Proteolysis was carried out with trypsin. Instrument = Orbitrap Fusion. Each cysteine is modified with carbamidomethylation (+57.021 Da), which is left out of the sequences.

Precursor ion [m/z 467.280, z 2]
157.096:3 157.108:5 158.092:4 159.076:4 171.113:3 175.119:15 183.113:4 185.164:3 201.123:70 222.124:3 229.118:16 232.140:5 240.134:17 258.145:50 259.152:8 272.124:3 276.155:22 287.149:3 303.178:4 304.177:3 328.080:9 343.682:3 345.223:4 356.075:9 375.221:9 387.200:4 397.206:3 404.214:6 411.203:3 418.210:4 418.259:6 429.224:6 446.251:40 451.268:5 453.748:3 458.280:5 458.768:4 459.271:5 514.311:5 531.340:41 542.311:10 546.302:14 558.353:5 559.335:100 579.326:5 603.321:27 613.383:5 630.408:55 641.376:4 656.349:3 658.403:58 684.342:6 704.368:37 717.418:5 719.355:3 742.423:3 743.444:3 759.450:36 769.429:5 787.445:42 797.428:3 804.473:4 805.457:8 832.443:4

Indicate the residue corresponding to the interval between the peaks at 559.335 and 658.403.
The gap is 99.068, which matches valine (V), residue mass 99.068.

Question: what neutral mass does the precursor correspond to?
Multiplying (m/z − 1.00728) by 2 gives a neutral mass of 932.545 Da.

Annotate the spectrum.
276.155,y2
304.177,b2
446.251,b4
559.335,b5
658.403,b6
787.445,b7
258.145,y2-H2O
287.149,b2-NH3
429.224,b4-NH3
542.311,b5-NH3
641.376,b6-NH3
769.429,b7-H2O
418.259,a4
531.340,a5
630.408,a6
759.450,a7
458.768,prec-NH3 2+
201.123,internal-VE-CO
229.118,internal-VE

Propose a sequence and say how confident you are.
#1 RFAAIVEK (0.99)